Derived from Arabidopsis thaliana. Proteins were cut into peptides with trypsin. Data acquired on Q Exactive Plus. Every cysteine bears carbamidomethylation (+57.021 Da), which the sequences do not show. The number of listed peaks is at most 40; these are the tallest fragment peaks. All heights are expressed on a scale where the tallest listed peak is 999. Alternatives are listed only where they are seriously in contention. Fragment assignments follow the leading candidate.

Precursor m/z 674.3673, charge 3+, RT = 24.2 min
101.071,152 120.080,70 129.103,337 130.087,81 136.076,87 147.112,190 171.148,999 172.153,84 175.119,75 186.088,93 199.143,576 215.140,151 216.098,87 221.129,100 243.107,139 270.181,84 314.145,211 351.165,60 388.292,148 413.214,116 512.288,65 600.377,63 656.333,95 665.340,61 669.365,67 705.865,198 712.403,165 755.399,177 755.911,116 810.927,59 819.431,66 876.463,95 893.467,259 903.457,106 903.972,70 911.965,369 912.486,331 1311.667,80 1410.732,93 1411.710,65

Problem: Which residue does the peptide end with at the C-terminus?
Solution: Lysine (K).

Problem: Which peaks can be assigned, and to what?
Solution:
101.07: immonium Q
129.10: y1-H2O
130.09: y1-NH3
136.08: immonium Y
147.11: y1
171.15: a2
172.15: a2 isotope
186.09: AN internal
199.14: b2
243.11: NQ internal
270.18: b3
314.15: ANQ internal
388.29: y3
413.21: VANQ internal
512.29: b5
600.38: y5
656.33: y10++
705.87: y11++
755.40: y12++
810.93: y13-NH3++
819.43: y13++
876.46: y14++
903.46: y15-NH3++
911.97: y15++
1311.67: y10
1410.73: y11

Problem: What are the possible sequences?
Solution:
* VVANQVVDNYYRPDLKK: 99%

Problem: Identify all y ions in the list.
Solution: y1, y3, y5, y10, y11, y12, y13, y14 and y15.

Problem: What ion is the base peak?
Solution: Ion: a2. m/z: 171.148. Corresponds to the first 2 residues (VV), charge 1+, minus CO.